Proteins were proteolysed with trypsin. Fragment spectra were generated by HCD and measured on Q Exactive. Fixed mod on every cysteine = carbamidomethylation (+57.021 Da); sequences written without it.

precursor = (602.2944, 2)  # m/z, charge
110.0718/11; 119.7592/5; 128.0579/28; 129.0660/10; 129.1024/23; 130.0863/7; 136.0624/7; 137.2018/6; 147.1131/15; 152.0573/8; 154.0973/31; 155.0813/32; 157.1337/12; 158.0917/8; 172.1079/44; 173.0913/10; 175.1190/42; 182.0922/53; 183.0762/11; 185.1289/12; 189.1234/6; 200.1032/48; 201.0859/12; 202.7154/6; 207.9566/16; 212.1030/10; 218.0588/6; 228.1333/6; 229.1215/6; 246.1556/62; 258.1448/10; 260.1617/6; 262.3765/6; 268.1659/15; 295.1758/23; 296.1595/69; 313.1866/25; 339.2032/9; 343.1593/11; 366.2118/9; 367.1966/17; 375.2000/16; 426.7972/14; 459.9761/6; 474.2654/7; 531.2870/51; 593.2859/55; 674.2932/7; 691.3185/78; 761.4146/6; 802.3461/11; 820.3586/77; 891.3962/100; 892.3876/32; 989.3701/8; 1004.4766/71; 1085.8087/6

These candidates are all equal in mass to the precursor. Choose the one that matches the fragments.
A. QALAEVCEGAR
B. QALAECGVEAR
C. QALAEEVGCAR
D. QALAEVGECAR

Chosen: B (QALAECGVEAR). Compare the matched b and y ions: 8 for A, 11 for B, 8 for C and 8 for D.

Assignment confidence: 99%
Ions assigned:
157.1337: internal-AL-CO
158.0917: y1-NH3+
172.1079: a2+
173.0913: internal-AE-CO
175.1190: y1+
182.0922: b2-H2O+
183.0762: b2-NH3+
185.1289: internal-AL
200.1032: b2+
201.0859: internal-AE
218.0588: internal-CG
246.1556: y2+
295.1758: b3-H2O+
296.1595: b3-NH3+
313.1866: b3+
366.2118: b4-H2O+
367.1966: b4-NH3+
375.2000: y3+
474.2654: y4+
531.2870: y5+
593.2859: parent-H2O++
674.2932: y6-NH3+
691.3185: y6+
802.3461: y7-H2O+
820.3586: y7+
891.3962: y8+
1004.4766: y9+